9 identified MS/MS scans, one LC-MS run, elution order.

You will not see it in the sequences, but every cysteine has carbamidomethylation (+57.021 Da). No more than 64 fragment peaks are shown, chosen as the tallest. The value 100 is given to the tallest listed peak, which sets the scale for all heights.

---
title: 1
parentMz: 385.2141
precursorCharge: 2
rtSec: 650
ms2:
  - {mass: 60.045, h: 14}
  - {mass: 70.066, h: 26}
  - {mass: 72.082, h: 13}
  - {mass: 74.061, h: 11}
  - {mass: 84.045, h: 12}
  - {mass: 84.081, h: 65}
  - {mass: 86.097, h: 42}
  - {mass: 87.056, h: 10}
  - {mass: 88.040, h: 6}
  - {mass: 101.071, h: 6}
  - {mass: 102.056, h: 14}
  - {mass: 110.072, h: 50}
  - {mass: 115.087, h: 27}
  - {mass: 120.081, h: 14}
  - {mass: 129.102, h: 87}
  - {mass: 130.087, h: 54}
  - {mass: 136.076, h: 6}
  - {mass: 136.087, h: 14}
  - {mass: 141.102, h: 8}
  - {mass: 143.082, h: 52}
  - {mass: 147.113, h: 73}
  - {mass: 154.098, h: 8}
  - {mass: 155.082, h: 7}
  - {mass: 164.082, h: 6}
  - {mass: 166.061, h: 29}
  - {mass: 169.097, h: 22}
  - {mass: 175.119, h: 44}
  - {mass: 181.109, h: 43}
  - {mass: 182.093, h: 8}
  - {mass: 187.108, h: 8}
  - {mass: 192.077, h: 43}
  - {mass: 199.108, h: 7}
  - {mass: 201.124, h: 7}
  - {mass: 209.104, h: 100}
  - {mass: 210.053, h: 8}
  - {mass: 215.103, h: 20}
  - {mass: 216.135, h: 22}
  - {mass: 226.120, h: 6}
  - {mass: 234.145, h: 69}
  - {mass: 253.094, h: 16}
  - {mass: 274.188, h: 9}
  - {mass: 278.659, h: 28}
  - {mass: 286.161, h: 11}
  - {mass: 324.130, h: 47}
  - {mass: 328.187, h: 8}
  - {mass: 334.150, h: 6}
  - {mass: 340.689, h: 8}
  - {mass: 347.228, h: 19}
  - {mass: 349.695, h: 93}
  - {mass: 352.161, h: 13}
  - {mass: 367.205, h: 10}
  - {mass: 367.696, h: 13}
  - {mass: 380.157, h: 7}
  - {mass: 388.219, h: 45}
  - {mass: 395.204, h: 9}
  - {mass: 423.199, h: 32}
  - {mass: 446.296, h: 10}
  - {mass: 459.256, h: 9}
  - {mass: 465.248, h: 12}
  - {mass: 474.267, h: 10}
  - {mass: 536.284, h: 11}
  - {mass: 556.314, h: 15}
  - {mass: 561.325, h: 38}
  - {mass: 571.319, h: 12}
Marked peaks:
* 147.113 = y(1)
* 234.145 = y(2)
* 347.228 = y(3)
* 446.296 = y(4)
* 561.325 = y(5)
* 349.695 = y(6)^2
* 209.104 = b(2)
* 324.130 = b(3)
* 423.199 = b(4)
* 536.284 = b(5)
* 129.102 = y(1)-H2O
* 130.087 = y(1)-NH3
* 216.135 = y(2)-H2O
* 340.689 = y(6)-H2O^2
* 181.109 = a(2)
* 395.204 = a(4)
* 187.108 = int(DV-CO)
* 201.124 = int(LS)
* 215.103 = int(DV)
* 253.094 = int(HD)
* 328.187 = int(DVL)
* 352.161 = int(HDV)
* 465.248 = int(HDVL)
* 60.045 = imm(S)
* 72.082 = imm(V)
* 84.081 = imm(K-NH3)
* 86.097 = imm(L/I)
* 88.040 = imm(D)
* 110.072 = imm(H)
Call: AHDVLSK
Confidence in the match: confident, 99%

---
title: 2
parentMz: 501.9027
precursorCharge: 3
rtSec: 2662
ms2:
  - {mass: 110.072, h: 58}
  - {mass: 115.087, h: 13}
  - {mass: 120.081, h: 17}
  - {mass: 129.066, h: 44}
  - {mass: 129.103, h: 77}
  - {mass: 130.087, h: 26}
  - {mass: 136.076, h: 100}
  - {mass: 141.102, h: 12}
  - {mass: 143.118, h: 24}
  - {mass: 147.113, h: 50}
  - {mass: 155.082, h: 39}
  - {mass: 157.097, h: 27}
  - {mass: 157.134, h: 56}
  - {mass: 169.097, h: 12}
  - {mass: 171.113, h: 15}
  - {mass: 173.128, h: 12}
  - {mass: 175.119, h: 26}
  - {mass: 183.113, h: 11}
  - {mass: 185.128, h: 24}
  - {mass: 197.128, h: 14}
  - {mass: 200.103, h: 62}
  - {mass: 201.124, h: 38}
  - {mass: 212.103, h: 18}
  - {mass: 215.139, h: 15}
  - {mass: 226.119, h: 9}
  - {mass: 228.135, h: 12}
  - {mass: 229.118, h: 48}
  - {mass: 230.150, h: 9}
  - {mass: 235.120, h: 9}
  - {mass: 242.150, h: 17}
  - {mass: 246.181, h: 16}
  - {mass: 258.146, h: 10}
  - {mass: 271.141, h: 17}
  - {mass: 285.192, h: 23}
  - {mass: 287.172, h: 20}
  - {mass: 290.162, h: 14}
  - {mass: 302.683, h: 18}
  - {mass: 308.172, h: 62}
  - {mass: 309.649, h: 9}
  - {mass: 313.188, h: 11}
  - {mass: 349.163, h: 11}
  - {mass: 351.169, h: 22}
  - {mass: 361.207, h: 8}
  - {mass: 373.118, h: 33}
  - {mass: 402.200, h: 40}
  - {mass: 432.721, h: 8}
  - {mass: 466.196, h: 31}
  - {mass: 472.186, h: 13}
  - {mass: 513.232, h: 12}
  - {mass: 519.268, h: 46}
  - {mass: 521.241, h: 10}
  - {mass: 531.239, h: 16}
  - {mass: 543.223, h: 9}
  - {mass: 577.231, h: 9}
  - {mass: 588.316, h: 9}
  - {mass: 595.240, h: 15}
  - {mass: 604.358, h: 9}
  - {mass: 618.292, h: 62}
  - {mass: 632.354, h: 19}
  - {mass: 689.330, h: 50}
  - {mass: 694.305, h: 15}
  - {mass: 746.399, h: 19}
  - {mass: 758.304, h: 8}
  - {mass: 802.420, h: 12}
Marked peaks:
* 147.113 = y(1)
* 351.169 = y(3)
* 466.196 = y(4)
* 595.240 = y(5)
* 758.304 = y(6)
* 171.113 = b(2)
* 308.172 = b(3)
* 519.268 = b(5)
* 632.354 = b(6)
* 746.399 = b(7)
* 129.103 = y(1)-H2O
* 130.087 = y(1)-NH3
* 230.150 = y(2)-CH4SO
* 287.172 = y(3)-CH4SO
* 402.200 = y(4)-CH4SO
* 531.239 = y(5)-CH4SO
* 577.231 = y(5)-H2O
* 694.305 = y(6)-CH4SO
* 290.162 = b(3)-H2O
* 143.118 = a(2)
* 604.358 = a(6)
* 349.163 = int(HPN)
* 110.072 = imm(H)
* 136.076 = imm(Y)
Call: AVHPNLNYEDGM[Oxidation]K
Confidence in the match: confident, 99%
Probable co-eluting peptide: AGAIAPCDVK, 2+, precursor 501.26. Ions: b(2) 129.066, b(3) 200.103, y(2) 246.181, b(4) 313.188, y(3) 361.207, y(4) 521.241, y(5) 618.292, y(6) 689.330

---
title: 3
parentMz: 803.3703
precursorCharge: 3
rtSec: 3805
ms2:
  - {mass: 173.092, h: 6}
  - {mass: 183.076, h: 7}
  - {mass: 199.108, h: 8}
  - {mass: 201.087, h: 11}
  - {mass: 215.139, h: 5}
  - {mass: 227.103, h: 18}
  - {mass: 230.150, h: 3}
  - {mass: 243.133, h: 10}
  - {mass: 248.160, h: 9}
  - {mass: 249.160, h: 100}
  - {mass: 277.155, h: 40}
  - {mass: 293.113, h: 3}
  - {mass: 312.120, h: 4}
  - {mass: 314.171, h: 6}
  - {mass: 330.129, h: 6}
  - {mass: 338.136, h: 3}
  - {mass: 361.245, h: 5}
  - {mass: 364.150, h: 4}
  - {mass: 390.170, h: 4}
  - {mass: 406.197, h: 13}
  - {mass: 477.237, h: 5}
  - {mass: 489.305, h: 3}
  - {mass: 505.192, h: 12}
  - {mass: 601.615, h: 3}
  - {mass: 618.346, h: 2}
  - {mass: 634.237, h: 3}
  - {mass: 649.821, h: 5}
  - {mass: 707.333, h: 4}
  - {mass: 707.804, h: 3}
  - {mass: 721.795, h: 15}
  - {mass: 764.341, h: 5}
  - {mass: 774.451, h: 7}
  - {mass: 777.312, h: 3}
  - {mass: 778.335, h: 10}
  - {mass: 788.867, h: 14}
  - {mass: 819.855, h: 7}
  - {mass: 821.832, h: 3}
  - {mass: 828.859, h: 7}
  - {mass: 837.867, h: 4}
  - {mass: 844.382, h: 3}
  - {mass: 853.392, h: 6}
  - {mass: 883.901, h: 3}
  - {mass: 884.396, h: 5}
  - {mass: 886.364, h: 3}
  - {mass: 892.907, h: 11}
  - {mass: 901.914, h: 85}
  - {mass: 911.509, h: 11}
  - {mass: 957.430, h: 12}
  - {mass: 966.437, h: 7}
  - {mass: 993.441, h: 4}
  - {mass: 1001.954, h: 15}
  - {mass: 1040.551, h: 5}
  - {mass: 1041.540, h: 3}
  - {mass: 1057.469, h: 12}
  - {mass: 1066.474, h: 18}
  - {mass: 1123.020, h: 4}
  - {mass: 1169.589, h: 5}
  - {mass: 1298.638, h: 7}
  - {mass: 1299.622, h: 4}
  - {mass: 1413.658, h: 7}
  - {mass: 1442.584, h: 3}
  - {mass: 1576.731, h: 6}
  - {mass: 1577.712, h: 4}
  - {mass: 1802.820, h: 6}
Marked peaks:
* 248.160 = y(2)
* 361.245 = y(3)
* 489.305 = y(4)
* 618.346 = y(5)
* 774.451 = y(6)
* 911.509 = y(7)
* 1040.551 = y(8)
* 1169.589 = y(9)
* 1298.638 = y(10)
* 649.821 = y(10)^2
* 1413.658 = y(11)
* 707.333 = y(11)^2
* 1576.731 = y(12)
* 788.867 = y(12)^2
* 853.392 = y(13)^2
* 1802.820 = y(14)
* 901.914 = y(14)^2
* 966.437 = y(15)^2
* 1001.954 = y(16)^2
* 1066.474 = y(17)^2
* 1123.020 = y(18)^2
* 277.155 = b(2)
* 406.197 = b(3)
* 477.237 = b(4)
* 230.150 = y(2)-H2O
* 844.382 = y(13)-H2O^2
* 892.907 = y(14)-H2O^2
* 957.430 = y(15)-H2O^2
* 993.441 = y(16)-NH3^2
* 1057.469 = y(17)-H2O^2
* 249.160 = a(2)
* 173.092 = int(EA-CO)
* 183.076 = int(EA-H2O)
* 199.108 = int(EP-CO)
* 201.087 = int(EA)
* 215.139 = int(IT)
* 227.103 = int(EP)
* 243.133 = int(LE)
* 293.113 = int(EY)
* 312.120 = int(EAE-H2O)
* 314.171 = int(LEA)
* 330.129 = int(EAE)
* 505.192 = int(PEYD)
* 634.237 = int(PEYDE)
Call: YLEAEPEYDEEEHREQITK
Confidence in the match: confident, 99%

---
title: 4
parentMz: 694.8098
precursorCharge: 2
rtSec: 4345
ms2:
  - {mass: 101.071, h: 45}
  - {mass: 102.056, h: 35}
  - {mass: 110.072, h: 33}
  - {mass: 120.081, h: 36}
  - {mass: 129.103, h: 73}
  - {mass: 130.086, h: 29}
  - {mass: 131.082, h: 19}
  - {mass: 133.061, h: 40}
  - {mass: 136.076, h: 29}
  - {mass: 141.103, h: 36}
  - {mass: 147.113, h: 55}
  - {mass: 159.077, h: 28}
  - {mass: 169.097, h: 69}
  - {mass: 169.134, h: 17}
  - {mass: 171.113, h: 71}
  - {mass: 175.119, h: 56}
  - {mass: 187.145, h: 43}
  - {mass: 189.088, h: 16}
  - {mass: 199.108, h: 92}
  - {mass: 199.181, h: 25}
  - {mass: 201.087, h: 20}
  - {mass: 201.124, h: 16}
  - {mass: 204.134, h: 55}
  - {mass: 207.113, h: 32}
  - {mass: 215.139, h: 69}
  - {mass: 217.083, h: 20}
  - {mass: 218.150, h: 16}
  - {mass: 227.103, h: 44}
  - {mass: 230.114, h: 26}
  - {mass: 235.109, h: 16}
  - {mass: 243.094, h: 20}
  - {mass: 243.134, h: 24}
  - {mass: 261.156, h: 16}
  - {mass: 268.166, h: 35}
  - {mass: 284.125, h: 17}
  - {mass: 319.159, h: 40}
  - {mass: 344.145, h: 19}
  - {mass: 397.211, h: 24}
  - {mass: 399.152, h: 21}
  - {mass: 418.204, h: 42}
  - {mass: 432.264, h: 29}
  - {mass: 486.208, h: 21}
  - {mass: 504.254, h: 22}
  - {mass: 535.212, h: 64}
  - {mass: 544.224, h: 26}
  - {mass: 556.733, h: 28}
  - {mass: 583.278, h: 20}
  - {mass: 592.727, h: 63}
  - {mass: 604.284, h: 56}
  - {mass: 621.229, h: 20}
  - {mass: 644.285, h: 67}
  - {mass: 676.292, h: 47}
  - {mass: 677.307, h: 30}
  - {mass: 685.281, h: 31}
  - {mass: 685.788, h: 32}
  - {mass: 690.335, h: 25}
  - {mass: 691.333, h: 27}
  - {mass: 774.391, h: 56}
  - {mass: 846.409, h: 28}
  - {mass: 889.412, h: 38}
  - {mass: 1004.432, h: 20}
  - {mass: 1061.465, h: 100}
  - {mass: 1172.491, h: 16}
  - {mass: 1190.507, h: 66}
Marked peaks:
* 175.119 = y(1)
* 418.204 = y(4)
* 604.284 = y(5)
* 774.391 = y(7)
* 889.412 = y(8)
* 1061.465 = y(10)
* 1190.507 = y(11)
* 644.285 = y(12)^2
* 199.108 = b(2)
* 1172.491 = y(11)-H2O
* 171.113 = a(2)
* 284.125 = int(PEG)
* 399.152 = int(PEGD)
* 102.056 = imm(E)
Call: TPEGDDGLWGGER
Confidence in the match: confident, 99%

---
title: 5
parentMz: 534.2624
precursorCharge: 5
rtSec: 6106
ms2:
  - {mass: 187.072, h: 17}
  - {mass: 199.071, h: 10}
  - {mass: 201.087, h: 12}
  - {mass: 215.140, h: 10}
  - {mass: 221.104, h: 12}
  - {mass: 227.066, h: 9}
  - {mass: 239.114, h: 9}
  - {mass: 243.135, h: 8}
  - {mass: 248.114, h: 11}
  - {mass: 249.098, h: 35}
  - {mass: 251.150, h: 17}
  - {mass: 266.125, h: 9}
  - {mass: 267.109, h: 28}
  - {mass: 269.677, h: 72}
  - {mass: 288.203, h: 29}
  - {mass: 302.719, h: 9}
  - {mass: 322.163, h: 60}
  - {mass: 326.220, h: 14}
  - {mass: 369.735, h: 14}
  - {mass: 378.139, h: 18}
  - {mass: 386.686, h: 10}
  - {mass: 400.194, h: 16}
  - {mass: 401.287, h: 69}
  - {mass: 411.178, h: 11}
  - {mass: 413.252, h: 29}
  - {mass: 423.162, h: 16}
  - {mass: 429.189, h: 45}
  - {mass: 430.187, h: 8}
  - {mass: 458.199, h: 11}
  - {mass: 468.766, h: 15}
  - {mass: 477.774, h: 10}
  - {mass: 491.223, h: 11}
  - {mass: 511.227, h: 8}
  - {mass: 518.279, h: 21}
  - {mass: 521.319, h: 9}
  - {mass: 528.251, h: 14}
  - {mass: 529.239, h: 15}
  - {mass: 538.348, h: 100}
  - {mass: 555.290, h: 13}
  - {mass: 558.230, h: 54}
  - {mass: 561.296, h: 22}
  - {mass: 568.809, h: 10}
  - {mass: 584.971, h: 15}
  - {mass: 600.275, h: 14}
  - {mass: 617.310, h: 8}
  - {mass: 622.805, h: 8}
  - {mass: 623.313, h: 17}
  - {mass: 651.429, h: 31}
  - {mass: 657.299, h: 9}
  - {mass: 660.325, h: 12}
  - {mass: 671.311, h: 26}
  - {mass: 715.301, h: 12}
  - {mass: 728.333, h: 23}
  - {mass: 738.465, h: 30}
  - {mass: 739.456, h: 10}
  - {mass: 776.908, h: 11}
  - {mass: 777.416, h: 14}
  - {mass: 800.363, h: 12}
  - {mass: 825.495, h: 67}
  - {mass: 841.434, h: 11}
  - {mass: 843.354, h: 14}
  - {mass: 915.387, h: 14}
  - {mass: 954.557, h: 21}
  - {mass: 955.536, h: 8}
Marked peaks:
* 288.203 = y(2)
* 401.287 = y(3)
* 538.348 = y(4)
* 269.677 = y(4)^2
* 651.429 = y(5)
* 326.220 = y(5)^2
* 738.465 = y(6)
* 369.735 = y(6)^2
* 825.495 = y(7)
* 413.252 = y(7)^2
* 477.774 = y(8)^2
* 776.908 = y(14)^2
* 518.279 = y(14)^3
* 841.434 = y(15)^2
* 561.296 = y(15)^3
* 584.971 = y(16)^3
* 623.313 = y(17)^3
* 429.189 = b(3)
* 558.230 = b(4)
* 671.311 = b(5)
* 800.363 = b(6)
* 915.387 = b(7)
* 458.199 = b(7)^2
* 521.319 = y(4)-NH3
* 468.766 = y(8)-H2O^2
* 568.809 = y(10)-NH3^2
* 411.178 = b(3)-H2O
* 187.072 = int(DA)
* 201.087 = int(AE)
* 215.140 = int(EL-CO)
* 239.114 = int(HE-CO)
* 243.135 = int(EL)
* 249.098 = int(HE-H2O)
* 251.150 = int(LH)
* 266.125 = int(QH)
* 267.109 = int(HE)
* 400.194 = int(GRAD)
* 777.416 = y(14)^2 iso1
Call: YQHELEDAEGRADQAESSLHLIR
Confidence in the match: confident, 99%

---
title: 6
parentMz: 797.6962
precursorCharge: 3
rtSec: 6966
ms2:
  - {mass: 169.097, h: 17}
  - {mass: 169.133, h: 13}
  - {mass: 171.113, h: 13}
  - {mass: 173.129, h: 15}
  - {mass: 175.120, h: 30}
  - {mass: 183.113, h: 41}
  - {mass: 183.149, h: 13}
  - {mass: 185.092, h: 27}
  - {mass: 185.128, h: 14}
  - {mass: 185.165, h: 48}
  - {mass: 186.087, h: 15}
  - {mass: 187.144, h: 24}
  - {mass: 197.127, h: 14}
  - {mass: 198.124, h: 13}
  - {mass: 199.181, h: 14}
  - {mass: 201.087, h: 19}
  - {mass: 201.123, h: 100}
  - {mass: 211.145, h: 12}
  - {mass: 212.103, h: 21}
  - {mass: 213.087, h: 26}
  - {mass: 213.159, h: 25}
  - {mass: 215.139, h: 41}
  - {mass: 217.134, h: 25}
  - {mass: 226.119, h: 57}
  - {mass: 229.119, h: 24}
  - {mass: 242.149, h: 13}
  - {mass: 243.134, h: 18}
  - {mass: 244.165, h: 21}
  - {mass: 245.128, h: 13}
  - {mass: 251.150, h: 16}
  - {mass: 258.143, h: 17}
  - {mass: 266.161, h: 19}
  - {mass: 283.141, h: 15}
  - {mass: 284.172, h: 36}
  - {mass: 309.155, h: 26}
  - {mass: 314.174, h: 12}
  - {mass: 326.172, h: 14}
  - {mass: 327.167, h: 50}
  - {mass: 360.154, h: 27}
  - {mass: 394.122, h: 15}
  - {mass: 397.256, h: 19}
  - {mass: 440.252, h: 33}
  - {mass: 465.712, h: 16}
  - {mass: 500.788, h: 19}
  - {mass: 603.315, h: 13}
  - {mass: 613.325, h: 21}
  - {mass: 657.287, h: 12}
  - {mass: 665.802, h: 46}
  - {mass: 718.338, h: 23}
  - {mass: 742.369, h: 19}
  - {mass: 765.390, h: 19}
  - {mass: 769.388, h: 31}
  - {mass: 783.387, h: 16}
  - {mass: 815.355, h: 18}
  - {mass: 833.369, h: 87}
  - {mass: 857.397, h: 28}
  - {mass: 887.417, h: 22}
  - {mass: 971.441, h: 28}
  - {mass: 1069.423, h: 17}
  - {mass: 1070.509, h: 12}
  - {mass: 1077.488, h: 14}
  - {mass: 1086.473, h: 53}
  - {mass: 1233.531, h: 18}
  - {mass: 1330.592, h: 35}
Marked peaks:
* 284.172 = y(2)
* 397.256 = y(3)
* 613.325 = y(5)
* 742.369 = y(6)
* 857.397 = y(7)
* 971.441 = y(8)
* 1086.473 = y(9)
* 1233.531 = y(10)
* 1330.592 = y(11)
* 665.802 = y(11)^2
* 229.119 = b(2)
* 326.172 = b(3)
* 266.161 = y(2)-H2O
* 657.287 = y(11)-NH3^2
* 201.123 = a(2)
* 309.155 = int(PQT-H2O)
* 327.167 = int(PQT)
* 360.154 = int(DPF)
* 394.122 = int(YDD)
* 440.252 = int(PQTL)
* 603.315 = int(PQTLY)
* 718.338 = int(PQTLYD)
Call: EVPQTLYDDPFDNDETDLHK
Confidence in the match: confident, 99%

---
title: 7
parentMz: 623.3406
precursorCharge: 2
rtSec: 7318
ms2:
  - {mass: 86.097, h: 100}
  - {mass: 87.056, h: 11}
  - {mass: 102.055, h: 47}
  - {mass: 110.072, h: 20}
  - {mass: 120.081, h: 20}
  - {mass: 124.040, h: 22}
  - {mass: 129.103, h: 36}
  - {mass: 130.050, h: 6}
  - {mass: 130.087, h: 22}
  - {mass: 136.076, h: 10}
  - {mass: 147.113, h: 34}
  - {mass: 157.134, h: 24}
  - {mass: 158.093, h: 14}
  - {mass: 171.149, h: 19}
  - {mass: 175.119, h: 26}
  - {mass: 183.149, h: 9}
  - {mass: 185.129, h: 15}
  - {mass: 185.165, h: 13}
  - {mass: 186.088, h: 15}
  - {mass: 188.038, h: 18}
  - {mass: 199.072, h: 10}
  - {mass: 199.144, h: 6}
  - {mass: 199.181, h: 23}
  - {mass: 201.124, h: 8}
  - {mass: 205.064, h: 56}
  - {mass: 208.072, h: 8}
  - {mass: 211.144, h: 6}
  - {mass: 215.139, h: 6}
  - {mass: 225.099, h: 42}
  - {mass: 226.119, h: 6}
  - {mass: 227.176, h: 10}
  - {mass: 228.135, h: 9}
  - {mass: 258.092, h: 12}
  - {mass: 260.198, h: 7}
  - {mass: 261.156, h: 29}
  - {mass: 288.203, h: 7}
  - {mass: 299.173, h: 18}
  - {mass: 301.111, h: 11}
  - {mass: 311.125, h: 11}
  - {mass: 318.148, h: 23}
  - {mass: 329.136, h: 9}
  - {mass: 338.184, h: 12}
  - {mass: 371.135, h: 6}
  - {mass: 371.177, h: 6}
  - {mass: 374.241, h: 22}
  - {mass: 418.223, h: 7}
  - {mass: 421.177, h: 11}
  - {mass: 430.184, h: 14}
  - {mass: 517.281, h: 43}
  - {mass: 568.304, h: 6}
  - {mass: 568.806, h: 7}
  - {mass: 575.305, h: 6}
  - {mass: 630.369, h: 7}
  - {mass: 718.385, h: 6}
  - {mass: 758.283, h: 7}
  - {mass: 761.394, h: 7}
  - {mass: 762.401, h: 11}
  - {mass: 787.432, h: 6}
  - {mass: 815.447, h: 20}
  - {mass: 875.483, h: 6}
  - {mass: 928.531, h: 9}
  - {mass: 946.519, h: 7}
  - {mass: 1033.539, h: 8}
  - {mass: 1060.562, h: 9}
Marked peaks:
* 147.113 = y(1)
* 260.198 = y(2)
* 517.281 = y(4)
* 630.369 = y(5)
* 815.447 = y(7)
* 928.531 = y(8)
* 205.064 = b(2)
* 318.148 = b(3)
* 129.103 = y(1)-H2O
* 130.087 = y(1)-NH3
* 299.173 = int(LGQ)
* 371.177 = int(LPC)
* 86.097 = imm(L/I)
Call: GM[Oxidation]LLGQLPCLK
Confidence in the match: confident, 99%

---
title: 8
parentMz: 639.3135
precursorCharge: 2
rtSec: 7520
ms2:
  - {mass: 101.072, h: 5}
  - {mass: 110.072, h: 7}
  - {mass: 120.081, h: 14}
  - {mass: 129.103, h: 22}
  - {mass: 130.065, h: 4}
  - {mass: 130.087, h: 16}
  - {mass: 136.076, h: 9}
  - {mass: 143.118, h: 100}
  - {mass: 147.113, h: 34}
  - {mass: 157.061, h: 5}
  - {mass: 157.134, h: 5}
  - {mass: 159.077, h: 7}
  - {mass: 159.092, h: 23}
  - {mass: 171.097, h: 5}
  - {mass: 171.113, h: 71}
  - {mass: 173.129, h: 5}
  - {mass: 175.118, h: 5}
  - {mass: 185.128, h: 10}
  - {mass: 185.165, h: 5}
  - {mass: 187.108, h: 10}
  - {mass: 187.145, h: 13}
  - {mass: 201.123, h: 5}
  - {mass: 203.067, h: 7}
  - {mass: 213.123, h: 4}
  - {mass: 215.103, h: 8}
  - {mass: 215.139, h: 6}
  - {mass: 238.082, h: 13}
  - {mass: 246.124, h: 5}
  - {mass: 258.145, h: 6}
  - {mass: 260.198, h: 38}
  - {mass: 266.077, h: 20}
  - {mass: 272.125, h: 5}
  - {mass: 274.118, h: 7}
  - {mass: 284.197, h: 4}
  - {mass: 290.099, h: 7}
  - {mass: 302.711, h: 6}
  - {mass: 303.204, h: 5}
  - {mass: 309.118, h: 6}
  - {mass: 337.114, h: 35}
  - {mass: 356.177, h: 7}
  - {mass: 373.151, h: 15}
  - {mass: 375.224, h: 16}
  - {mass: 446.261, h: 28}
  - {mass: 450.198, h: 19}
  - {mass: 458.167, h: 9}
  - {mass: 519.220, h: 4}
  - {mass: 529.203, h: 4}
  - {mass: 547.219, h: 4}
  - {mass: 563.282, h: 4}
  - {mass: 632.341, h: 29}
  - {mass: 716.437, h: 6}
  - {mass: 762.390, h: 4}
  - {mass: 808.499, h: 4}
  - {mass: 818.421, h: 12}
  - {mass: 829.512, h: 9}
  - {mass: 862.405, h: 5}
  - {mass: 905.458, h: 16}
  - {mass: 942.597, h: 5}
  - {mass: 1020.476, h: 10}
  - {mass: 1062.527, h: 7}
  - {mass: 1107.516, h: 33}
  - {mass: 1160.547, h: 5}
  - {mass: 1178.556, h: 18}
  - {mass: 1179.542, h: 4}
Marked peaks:
* 147.113 = y(1)
* 260.198 = y(2)
* 375.224 = y(3)
* 446.261 = y(4)
* 632.341 = y(5)
* 818.421 = y(6)
* 905.458 = y(7)
* 1020.476 = y(8)
* 1107.516 = y(9)
* 1178.556 = y(10)
* 171.113 = b(2)
* 258.145 = b(3)
* 129.103 = y(1)-H2O
* 130.087 = y(1)-NH3
* 1160.547 = y(10)-H2O
* 143.118 = a(2)
* 159.077 = int(AS)
* 203.067 = int(SD)
* 246.124 = int(SW-CO)
* 274.118 = int(SW)
* 290.099 = int(SDS)
* 373.151 = int(WAD)
* 159.092 = imm(W)
Call: VASDSWWADLK
Confidence in the match: confident, 99%

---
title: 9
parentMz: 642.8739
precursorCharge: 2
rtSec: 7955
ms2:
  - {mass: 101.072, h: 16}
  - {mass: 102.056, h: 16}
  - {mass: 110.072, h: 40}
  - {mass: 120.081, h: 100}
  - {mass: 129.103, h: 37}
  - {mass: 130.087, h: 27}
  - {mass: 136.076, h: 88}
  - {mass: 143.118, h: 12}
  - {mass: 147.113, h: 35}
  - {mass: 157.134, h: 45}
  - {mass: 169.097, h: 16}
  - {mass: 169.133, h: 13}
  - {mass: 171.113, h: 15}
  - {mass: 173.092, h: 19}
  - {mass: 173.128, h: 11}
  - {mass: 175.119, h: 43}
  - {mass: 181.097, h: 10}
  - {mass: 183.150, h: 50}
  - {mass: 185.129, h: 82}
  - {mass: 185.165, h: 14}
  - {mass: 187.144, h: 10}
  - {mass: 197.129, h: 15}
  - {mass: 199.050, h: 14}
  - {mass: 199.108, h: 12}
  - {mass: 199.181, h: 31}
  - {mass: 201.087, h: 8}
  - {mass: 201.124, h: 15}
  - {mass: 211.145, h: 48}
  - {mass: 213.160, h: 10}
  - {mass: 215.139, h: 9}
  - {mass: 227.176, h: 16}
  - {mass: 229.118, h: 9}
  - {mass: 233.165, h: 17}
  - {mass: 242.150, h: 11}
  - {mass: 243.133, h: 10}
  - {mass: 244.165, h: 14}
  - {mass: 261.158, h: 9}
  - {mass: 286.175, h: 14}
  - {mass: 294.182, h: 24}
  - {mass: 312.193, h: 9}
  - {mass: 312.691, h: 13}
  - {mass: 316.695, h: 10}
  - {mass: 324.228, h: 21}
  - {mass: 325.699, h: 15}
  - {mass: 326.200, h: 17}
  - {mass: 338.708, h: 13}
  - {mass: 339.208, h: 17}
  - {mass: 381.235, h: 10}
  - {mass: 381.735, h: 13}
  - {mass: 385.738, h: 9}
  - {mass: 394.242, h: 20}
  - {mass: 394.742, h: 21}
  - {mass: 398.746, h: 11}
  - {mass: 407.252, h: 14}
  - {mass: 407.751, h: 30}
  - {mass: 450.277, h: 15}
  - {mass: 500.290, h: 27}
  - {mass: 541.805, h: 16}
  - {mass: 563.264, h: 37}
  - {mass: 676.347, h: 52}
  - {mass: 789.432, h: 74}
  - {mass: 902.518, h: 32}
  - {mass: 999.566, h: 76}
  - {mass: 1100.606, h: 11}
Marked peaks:
* 175.119 = y(1)
* 563.264 = y(4)
* 676.347 = y(5)
* 789.432 = y(6)
* 902.518 = y(7)
* 999.566 = y(8)
* 500.290 = y(8)^2
* 1100.606 = y(9)
* 185.129 = b(2)
* 286.175 = b(3)
* 541.805 = y(9)-H2O^2
* 157.134 = a(2)
* 294.182 = int(TPL-H2O)
* 312.193 = int(TPL)
* 324.228 = int(PLL)
* 102.056 = imm(E)
Call: LATPLLICVER
Confidence in the match: confident, 99%

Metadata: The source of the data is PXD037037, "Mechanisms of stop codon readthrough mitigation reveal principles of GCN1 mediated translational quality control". The study's record names Caenorhabditis elegans and Homo sapiens. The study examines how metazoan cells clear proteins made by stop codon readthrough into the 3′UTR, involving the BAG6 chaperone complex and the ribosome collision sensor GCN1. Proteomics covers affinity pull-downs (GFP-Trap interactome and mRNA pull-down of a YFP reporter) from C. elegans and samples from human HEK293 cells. Proteins were digested with trypsin. Instrument: Q Exactive HF, HCD.